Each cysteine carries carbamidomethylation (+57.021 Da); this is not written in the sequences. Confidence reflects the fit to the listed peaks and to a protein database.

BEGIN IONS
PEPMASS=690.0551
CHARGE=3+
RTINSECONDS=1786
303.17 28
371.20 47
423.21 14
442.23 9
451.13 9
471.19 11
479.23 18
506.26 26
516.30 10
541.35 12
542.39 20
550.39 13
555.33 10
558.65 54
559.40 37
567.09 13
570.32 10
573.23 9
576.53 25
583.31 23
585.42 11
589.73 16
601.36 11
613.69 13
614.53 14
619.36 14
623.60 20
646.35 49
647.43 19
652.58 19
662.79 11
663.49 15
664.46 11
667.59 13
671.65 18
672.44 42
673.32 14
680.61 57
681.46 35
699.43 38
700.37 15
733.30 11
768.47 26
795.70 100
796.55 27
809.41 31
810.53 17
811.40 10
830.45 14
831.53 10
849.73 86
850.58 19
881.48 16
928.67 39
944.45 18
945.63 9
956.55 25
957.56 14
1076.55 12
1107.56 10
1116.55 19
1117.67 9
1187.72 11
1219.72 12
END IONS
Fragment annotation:
y3 371.20
y5 583.31
y7 768.47
y8 881.48
y16^2 795.70
y18^2 928.67
y19^3 652.58
b4 479.23
b10^2 516.30
b12 1187.72
b17^2 849.73
b12-18^2 585.42
b5 or y17^3 576.53
Call: LVEHPAIAEAGVIGKPDPVR
Confidence in the match: very high, 99%
Precursor mass error: -2.0 ppm
Bond coverage: 8 of 19
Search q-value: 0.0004
Species: Bacillus subtilis

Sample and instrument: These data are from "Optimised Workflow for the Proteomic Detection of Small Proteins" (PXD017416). Origin (species): Bacillus subtilis subsp. subtilis str. 168. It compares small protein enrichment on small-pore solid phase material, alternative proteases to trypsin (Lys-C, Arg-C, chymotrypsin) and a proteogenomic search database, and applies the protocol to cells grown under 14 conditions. The proteins underwent trypsin digestion. Fragmentation | CID. Low-resolution MS/MS; allow 0.5 m/z on fragment masses.